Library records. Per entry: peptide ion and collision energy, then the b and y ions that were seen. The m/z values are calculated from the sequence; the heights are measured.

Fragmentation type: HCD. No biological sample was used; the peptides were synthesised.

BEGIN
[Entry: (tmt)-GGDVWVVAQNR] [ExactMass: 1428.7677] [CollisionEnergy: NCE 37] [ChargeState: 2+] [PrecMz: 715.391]
      m/e         I       ion
=============================
  175.119        42        y1
  287.192        10        b1
  289.162         8        y2
  344.213         7        b2
  417.220         6        y3
  459.240       100        b3
  488.258        18        y4
  558.308        44        b4
  587.326        17        y5
  686.394        16        y6
  744.388        83        b5
  843.456        76        b6
  872.474        24        y7
  942.525        37        b7
  971.542        63        y8
 1013.562        21        b8
 1086.569         7        y9
 1141.620         5        b9
 1143.591        10       y10
END

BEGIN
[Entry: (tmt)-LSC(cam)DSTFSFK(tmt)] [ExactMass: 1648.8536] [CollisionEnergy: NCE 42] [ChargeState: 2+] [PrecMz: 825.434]
      m/e         I       ion
=============================
  343.254        82        b1
  376.276        86        y1
  430.286        35        b2
  523.344        41        y2
  590.317        14        b3
  610.376        49        y3
  705.344       100        b4
  757.445        22        y4
  792.376        22        b5
  858.492         9        y5
  893.424        19        b6
  945.524        21        y6
 1040.492        13        b7
 1060.551         7        y7
 1127.524         9        b8
 1307.614         6        y9
END

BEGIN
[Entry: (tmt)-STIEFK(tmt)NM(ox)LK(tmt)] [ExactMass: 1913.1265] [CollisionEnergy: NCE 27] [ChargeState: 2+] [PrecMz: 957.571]
      m/e         I       ion
=============================
  317.202        17        b1
  376.276       100        y1
  418.250        42        b2
  489.360        35        y2
  531.334        40        b3
  627.886        35      y6++
  660.377        56        b4
  692.407        22      y7++
  750.438        30        y4
  769.936        30      b9++
  799.473        34      y9++
  807.445        27        b5
 1538.865        36        b9
END

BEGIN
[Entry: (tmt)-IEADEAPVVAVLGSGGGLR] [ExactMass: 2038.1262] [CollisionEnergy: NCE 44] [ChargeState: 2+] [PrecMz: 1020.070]
      m/e         I       ion
=============================
  175.119        41        y1
  288.203         3        y2
  343.254        50        b1
  345.224         3        y3
  402.246         6        y4
  459.267         9        y5
  472.297        53        b2
  543.334        16        b3
  546.299         5        y6
  603.321        12        y7
  658.361       100        b4
  716.405        11        y8
  787.404        63        b5
  815.473         8        y9
  858.441        69        b6
  886.510        14       y10
  955.493         7        b7
  985.579        10       y11
 1054.562        19        b8
 1084.647         3       y12
 1153.630         5        b9
 1181.700        26       y13
 1224.667         3       b10
 1252.737        23       y14
 1381.780        23       y15
 1496.807         5       y16
 1567.844         7       y17
 1696.886         5       y18
END

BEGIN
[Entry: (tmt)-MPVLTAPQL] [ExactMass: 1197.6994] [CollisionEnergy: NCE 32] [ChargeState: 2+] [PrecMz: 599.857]
      m/e         I       ion
=============================
  132.102         4        y1
  260.160        10        y2
  357.213       100        y3
  361.211        24        b1
  458.263         2        b2
  557.332        23        b3
  670.416        28        b4
  771.464        48        b5
  842.501        82        b6
 1067.612         3        b8
END

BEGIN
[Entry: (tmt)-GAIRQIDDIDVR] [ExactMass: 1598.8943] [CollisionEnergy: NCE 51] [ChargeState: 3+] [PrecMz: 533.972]
      m/e         I       ion
=============================
  175.119        61        y1
  274.187       100        y2
  287.192         9        b1
  314.211         8      b4++
  358.229        29        b2
  378.240         2      b5++
  389.214         1        y3
  471.313        13        b3
  492.295         7      b7++
  502.298         3        y4
  549.809        12      b8++
  617.325         2        y5
  627.414         3        b4
  732.352         1        y6
END

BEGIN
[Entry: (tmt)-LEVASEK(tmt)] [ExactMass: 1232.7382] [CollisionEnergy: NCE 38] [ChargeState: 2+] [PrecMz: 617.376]
      m/e         I       ion
=============================
  343.254        55        b1
  376.276       100        y1
  472.297        94        b2
  505.318        22        y2
  571.365        44        b3
  592.350        45        y3
  642.402        35        b4
  663.387        56        y4
  729.434        18        b5
  762.456        41        y5
  858.477        23        b6
  891.498        51        y6
END

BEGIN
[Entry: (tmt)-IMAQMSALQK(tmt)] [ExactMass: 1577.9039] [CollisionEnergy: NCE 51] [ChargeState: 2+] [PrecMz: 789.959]
      m/e         I       ion
=============================
  343.254       100        b1
  376.276        18        y1
  388.247         2      y5++
  474.295        60        b2
  504.334         8        y2
  545.332        32        b3
  617.418         4        y3
  673.390        33        b4
  775.488         2        y5
  804.431         9        b5
  891.463         5        b6
END

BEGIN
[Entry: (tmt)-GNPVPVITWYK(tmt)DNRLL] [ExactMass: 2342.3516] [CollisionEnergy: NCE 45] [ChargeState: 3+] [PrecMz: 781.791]
      m/e         I       ion
=============================
  287.192        19        b1
  401.235       100        b2
  498.287        23        b3
  515.330        29        y4
  597.356        29        b4
  630.357         2        y5
  694.409         1        b5
  793.477         6        b6
  987.615         1        y6
 1150.678         2        y7
 1336.757         1        y8
 1437.805         2        y9
 1550.889         1       y10
 1747.010         2       y12
END

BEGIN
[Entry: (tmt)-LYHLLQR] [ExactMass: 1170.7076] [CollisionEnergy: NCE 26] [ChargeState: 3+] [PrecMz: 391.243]
      m/e         I       ion
=============================
  175.119        19        y1
  265.176         5      y4++
  303.178        26        y2
  322.192       100      b3++
  333.706        16      y5++
  343.254        26        b1
  378.734        20      b4++
  415.238         3      y6++
  416.262        91        y3
  435.276         3      b5++
  499.305         2      b6++
  506.318        72        b2
  529.346        55        y4
  643.377        22        b3
  666.405         2        y5
END